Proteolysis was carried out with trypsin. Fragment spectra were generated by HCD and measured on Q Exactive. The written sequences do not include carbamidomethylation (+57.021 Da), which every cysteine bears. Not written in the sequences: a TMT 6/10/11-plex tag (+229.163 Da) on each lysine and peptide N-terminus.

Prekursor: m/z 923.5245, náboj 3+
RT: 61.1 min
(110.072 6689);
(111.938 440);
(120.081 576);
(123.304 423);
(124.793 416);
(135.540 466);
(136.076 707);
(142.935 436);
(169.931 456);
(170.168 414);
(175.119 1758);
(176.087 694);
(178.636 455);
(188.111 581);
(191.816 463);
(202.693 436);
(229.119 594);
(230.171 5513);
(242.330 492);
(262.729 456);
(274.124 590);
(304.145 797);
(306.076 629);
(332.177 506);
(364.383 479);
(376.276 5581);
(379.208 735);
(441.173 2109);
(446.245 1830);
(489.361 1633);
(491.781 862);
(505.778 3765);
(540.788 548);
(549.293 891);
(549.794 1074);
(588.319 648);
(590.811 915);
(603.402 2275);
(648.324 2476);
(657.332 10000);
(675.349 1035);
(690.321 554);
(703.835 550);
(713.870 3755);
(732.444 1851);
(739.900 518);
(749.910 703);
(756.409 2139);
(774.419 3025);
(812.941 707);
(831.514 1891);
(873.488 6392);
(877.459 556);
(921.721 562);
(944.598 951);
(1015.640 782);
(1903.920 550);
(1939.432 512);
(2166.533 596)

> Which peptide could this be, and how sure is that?
TDAASVVHSTDLVVEAIVENLK (almost certain, 99%)

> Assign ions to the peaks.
[(110.07, "imm(H)"), (229.12, "int(DL)"), (230.17, "whole tag"), (376.28, "y1"), (441.17, "int(HSTD)"), (446.25, "b2"), (489.36, "y2"), (505.78, "b8++"), (549.29, "b9++"), (549.79, "b9++ 13C"), (588.32, "b4"), (590.81, "b10-H2O++"), (603.40, "y3"), (648.32, "b11-H2O++"), (657.33, "b11++"), (675.35, "b5"), (713.87, "b12++"), (732.44, "y4"), (756.41, "b6-H2O"), (774.42, "b6"), (812.94, "b14++"), (831.51, "y5"), (873.49, "b7"), (877.46, "b15++"), (944.60, "y6"), (1015.64, "y7")]

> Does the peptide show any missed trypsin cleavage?
No, none.

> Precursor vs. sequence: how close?
The calculated m/z equals 923.5197; accordingly, the error equals +5.2 ppm.

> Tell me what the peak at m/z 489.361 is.
You are looking at y2 at m/z 489.361, which corresponds to the last 2 residues (LK), charge 1+.